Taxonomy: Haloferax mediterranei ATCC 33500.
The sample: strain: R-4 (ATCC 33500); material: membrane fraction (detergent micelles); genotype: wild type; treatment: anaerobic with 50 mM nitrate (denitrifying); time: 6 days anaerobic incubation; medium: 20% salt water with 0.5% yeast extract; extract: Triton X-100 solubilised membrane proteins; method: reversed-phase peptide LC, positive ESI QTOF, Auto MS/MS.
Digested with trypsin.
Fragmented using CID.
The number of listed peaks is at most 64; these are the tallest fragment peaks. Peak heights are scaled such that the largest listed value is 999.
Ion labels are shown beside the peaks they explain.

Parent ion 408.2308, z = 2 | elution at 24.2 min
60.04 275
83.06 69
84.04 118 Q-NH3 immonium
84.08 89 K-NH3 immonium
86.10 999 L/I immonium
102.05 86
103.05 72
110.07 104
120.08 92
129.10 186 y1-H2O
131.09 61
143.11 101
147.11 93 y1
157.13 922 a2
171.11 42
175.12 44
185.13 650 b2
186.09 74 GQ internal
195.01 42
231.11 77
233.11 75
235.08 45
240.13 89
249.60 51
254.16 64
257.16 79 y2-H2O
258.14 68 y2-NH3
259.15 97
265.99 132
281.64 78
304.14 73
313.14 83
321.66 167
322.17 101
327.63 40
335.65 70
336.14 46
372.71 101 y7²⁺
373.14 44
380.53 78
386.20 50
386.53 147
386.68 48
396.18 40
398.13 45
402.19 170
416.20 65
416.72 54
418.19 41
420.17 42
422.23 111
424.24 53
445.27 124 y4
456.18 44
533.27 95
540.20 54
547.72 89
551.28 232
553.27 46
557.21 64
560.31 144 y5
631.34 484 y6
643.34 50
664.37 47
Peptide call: AIADIGQK
P(correct): 90%
Lower-ranked matches: none in contention
Formula: C35H62N10O12
Precursor mass error: -9.6 ppm
Bonds covered: 5 of 7